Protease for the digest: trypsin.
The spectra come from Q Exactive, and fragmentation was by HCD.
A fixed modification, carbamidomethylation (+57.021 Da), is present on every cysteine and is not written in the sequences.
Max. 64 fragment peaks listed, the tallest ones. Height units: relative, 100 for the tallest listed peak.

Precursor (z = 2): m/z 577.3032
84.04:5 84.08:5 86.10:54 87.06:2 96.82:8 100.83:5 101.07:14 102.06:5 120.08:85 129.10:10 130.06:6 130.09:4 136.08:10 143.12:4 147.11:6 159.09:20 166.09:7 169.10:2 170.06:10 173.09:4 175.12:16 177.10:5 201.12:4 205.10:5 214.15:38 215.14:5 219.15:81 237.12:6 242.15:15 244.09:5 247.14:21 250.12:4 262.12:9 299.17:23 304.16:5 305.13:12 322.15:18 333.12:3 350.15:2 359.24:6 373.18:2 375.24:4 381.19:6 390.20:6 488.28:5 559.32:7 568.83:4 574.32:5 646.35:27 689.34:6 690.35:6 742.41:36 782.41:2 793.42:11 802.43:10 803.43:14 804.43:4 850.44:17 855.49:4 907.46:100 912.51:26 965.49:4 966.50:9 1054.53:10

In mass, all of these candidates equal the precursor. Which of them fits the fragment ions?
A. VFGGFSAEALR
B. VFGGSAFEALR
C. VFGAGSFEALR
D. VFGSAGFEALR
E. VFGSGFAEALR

Candidate A. The b and y ion matches total 11 for A, 9 for B, 9 for C, 8 for D and 9 for E.

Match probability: 99%
Annotation: {"175.12": "y1", "359.24": "y3", "488.28": "y4", "559.32": "y5", "646.35": "y6", "793.42": "y7", "850.44": "y8", "907.46": "y9", "1054.53": "y10", "247.14": "b2", "304.16": "b3", "219.15": "a2", "177.10": "int. FG-CO", "205.10": "int. FG", "262.12": "int. FGG", "84.04": "imm E-H2O", "86.10": "imm L/I", "102.06": "imm E", "120.08": "imm F"}